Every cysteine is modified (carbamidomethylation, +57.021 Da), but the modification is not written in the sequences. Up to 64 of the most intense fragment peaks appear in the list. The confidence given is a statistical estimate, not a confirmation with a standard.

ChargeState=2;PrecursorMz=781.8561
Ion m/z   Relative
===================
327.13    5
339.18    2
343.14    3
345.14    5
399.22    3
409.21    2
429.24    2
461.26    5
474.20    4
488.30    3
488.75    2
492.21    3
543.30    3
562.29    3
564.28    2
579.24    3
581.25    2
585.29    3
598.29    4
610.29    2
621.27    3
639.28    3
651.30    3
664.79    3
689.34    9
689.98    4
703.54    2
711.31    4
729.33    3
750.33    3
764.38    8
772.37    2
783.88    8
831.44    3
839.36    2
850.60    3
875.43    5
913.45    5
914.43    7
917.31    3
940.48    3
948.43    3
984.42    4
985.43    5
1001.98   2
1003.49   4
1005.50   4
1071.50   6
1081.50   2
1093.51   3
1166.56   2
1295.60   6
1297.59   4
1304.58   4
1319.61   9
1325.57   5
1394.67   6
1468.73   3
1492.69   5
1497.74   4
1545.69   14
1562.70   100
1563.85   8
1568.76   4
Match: DQTFSAEWHQWK
Chance of being right: 0.70
Fragment ions: 461.26 = y3, 913.45 = y6, 1071.50 = y8, 1319.61 = y10, 345.14 = b3, 492.21 = b4, 579.24 = b5, 651.30 = y10-H2O 2+, 327.13 = b3-H2O, 474.20 = b4-H2O, 1562.70 = p

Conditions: In terms of species, the sample is from Mus musculus. Sample conditions: treatment: proximity-dependent biotinylation of Lima1 interactors; extract: anti-biotin antibody enrichment of biotinylated peptides. The proteins had been digested by trypsin. Measured on timsTOF Pro. Fragments with a clear isotope pattern were recalculated as singly charged ions.